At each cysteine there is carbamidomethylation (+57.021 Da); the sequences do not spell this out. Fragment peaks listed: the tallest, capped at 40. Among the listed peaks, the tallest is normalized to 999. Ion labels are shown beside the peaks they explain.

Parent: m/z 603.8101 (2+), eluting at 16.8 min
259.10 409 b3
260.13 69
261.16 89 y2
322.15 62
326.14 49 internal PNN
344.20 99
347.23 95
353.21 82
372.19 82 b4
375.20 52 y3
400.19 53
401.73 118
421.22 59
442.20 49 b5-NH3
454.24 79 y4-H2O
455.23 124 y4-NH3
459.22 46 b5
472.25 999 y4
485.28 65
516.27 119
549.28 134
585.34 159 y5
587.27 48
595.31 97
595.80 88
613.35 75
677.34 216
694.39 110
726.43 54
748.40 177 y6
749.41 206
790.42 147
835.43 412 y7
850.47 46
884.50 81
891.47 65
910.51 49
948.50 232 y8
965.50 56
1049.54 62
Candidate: SGNLSYIPNNK
Assignment confidence: confident, 99%
Other candidates: none found
Formula: C52H83N15O18
Intensity explained: 56%
Protein: Uncharacterized protein (MXAN_5046, Q1D2C2)
Position in protein: 34-44
Taxon: Myxococcus xanthus
Neutral mass: 1205.606 Da
Residues the ladder does not order: S1-N3, N10-K11
Probable co-eluting peptide: SATGTLQQVM[Oxidation]R (2+), giving y2 at 322.15, y3 at 421.22, y4 at 549.28, y5 at 677.34, y6 at 790.42, y7 at 891.47, y9 at 1049.54

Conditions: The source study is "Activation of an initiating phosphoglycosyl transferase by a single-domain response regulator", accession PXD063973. The sample comes from Myxococcus xanthus DK 1622. Cells grown exponentially in 1% CTT broth; whole-cell SLS lysis, trypsin digest and DIA, or biotin labelling, streptavidin pull-down and on-bead digest with DDA; nanoLC C18, Orbitrap Exploris 480, HCD. Conditions of this sample: strain: DK1622 background; material: cells. The digestion used trypsin. Run on Orbitrap Exploris 480, fragmented with HCD.